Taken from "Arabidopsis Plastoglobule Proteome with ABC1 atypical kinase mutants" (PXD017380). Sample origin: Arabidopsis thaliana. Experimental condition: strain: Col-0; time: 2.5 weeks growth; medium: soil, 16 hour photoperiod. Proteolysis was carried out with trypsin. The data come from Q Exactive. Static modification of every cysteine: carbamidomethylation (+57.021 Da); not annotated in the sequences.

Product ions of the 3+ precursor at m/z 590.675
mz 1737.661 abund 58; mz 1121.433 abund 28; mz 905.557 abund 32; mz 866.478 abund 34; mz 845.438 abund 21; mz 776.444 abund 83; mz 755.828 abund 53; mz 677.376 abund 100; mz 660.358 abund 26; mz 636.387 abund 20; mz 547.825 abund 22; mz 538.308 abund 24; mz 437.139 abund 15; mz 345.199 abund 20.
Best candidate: RPPLATTEKVQQFVR
How sure: fairly high, 90%
Formula: C79H132N24O22; Theoretical neutral mass: 1768.9948 Da; Matched intensity: 54%; Observed mass: 1769.003 Da; Residues whose order the peaks leave open: R1-T6, T7-E8, Q11-R15
Matched peaks:
677.376	y5
776.444	y6 +V
636.387	b6
866.478	b8 +TE
660.358	y5-NH3
538.308	b10-H2O²⁺